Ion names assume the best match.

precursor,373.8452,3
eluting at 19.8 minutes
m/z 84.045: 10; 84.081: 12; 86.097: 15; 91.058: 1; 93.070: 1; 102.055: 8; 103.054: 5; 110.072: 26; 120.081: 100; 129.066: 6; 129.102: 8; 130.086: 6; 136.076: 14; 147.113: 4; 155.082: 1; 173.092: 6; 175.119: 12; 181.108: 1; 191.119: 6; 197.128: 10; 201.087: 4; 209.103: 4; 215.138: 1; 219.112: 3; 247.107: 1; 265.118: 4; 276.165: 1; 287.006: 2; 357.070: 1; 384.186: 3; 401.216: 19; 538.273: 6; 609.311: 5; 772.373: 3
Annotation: 120.081 immonium F; 110.072 immonium H; 401.216 y3; 136.076 immonium Y; 175.119 y1; 84.045 immonium E-H2O; 102.055 immonium E; 538.273 y4; 191.119 a2; 173.092 internal AE-CO; 609.311 y5; 201.087 internal AE; 209.103 internal AH; 772.373 y6; 384.186 y3-NH3; 219.112 b2; 181.108 internal AH-CO
Candidate peptides:
* FAEYAHPER	0.99
Elemental formula: C51H70N14O15 | Bonds covered: 6 of 8 | Neutral mass: 1118.514 Da | Order not shown by the fragments: F1-A2, P7-E8

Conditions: The specimen is from Microbacterium sp. LEw-1055. Shotgun proteomics of the bacterium Microbacterium lemovicicum Viu22 exposed to 10 µM uranyl nitrate versus an untreated control, sampled at 30 min, 4 h and 24 h. Proteins were identified against a database derived from the strain's complete genome. Sample conditions: strain: Viu22. The proteins had been digested by trypsin. Instrument for these spectra: Q Exactive HF.